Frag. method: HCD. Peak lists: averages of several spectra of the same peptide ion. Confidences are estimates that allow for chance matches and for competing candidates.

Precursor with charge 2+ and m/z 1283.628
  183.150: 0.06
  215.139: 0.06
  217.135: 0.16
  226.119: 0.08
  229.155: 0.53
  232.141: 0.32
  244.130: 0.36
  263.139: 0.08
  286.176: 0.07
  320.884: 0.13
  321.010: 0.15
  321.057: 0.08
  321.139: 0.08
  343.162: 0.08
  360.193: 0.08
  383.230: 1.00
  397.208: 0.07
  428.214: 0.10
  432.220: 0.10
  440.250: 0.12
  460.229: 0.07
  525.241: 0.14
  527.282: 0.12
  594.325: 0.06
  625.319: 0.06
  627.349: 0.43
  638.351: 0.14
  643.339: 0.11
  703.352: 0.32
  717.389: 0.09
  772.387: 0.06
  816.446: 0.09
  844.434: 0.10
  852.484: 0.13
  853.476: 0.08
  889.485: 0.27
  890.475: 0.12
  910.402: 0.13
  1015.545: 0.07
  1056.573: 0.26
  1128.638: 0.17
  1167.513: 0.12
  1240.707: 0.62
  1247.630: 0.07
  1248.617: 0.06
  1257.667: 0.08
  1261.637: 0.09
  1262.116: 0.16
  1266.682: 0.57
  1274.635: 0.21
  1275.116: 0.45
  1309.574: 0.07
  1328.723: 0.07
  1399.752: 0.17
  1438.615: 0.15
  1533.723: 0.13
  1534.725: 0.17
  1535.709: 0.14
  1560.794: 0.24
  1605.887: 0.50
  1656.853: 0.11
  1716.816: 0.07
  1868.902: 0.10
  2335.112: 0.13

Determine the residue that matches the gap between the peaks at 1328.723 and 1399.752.
They sit 71.029 apart, and that matches alanine (A) (residue mass 71.037).

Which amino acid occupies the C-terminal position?
The residue is arginine (R).

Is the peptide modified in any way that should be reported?
Yes. Present: cyclisation to pyroglutamate on E1.

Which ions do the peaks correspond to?
* 232.14 = y2
* 432.22 = y4
* 717.39 = y7
* 1015.55 = y10
* 1128.64 = y11
* 1257.67 = y12
* 1328.72 = y13
* 1399.75 = y14
* 1656.85 = y16
* 525.24 = b4
* 910.40 = b7
* 1167.51 = b9
* 1309.57 = b11
* 1438.62 = b12
* 2335.11 = b21
* 1274.64 = p-H2O^2+
* 1275.12 = p-NH3^2+
* 286.18 = int. TAI

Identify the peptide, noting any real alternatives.
E[Glu->pyro-Glu]RQEQQEQEAAELQAVTAIAEGR, 99%